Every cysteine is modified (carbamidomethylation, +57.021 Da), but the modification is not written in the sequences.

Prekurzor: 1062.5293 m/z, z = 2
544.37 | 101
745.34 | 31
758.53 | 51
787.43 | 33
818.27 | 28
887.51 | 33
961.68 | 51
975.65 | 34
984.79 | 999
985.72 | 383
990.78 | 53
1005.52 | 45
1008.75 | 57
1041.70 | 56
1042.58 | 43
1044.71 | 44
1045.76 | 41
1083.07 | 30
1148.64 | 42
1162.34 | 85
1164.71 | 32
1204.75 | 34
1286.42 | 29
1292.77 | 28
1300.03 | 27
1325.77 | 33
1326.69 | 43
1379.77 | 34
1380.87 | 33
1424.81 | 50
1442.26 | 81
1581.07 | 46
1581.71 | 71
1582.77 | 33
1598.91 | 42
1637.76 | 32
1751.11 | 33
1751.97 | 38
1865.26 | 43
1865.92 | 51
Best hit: [Carbamyl]-LPSSVFASEFEEDVGLLNK, 90%
Mods: carbamylation on the N-terminus | Precursor mass error: +0.8 ppm | Share of listed intensity explained: 48% | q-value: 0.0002 | Order not fixed by the main ion series: P2-A7, F10-E11, D13-V14, L17-K19
Annotation:
544.37 | 101 = y(5)
745.34 | 31 = b(7)
758.53 | 51 = y(7)
787.43 | 33 = unknown
818.27 | 28 = unknown
887.51 | 33 = y(8)
961.68 | 51 = b(9)
975.65 | 34 = unknown
984.79 | 999 = y(18)++
985.72 | 383 = unknown
990.78 | 53 = unknown
1005.52 | 45 = unknown
1008.75 | 57 = unknown
1041.70 | 56 = unknown
1042.58 | 43 = unknown
1044.71 | 44 = unknown
1045.76 | 41 = unknown
1083.07 | 30 = unknown
1148.64 | 42 = unknown
1162.34 | 85 = unknown
1164.71 | 32 = unknown
1204.75 | 34 = unknown
1286.42 | 29 = unknown
1292.77 | 28 = y(11)
1300.03 | 27 = unknown
1325.77 | 33 = unknown
1326.69 | 43 = unknown
1379.77 | 34 = y(12)
1380.87 | 33 = y(12) 13C
1424.81 | 50 = unknown
1442.26 | 81 = unknown
1581.07 | 46 = unknown
1581.71 | 71 = unknown
1582.77 | 33 = unknown
1598.91 | 42 = unknown
1637.76 | 32 = b(15)
1751.11 | 33 = b(16)
1751.97 | 38 = b(16) 13C
1865.26 | 43 = unknown
1865.92 | 51 = unknown

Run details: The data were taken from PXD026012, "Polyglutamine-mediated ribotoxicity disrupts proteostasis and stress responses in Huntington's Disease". Species in the dataset: Homo sapiens and Mus musculus. Sample details: method: CID, ion trap MS/MS peak list (MaxQuant). The digesting enzyme was trypsin. Fragment m/z values are accurate only to about 0.5.